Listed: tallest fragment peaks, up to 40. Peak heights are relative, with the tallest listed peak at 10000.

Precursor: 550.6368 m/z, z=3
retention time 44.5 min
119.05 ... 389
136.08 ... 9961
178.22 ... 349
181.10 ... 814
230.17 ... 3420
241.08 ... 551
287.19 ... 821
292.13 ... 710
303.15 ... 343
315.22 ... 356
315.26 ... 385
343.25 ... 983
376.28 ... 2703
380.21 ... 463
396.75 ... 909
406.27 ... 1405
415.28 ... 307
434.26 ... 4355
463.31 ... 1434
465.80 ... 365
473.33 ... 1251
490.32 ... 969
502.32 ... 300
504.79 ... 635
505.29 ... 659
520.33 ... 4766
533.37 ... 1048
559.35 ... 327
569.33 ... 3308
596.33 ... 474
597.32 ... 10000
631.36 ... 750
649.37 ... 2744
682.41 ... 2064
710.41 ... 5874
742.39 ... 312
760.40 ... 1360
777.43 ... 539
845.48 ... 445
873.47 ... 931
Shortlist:
1) (+229.16)-GFYIYQEGSK(+229.16), probability 99%
Formula: C72[13C]8H118N14[15N]2O21
Explained intensity: 84%
Bond coverage: 9 of 9
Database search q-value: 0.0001
Residues the ladder does not order: none
Peak labels: imm Y = 136.08, tag ion = 230.17, b1 = 287.19, internal-YQ = 292.13, y1 = 376.28, y5-H2O 2+ = 380.21, a2 = 406.27, b2 = 434.26, y2 = 463.31, y3-H2O = 502.32, y3 = 520.33, a3 = 569.33, b3 = 597.32, y4-H2O = 631.36, y4 = 649.37, a4 = 682.41, b4 = 710.41, y5-NH3 = 760.40, y5 = 777.43, a5 = 845.48, b5 = 873.47

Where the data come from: The sample material stems from Mus musculus. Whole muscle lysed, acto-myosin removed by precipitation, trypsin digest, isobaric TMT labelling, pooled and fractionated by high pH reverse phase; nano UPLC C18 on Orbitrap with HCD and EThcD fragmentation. Sample conditions: run type: fraction series; material: soleus muscle. Digestion of the proteins employed trypsin. The fragmentation method was HCD, and the measurements were made on LTQ Orbitrap Elite.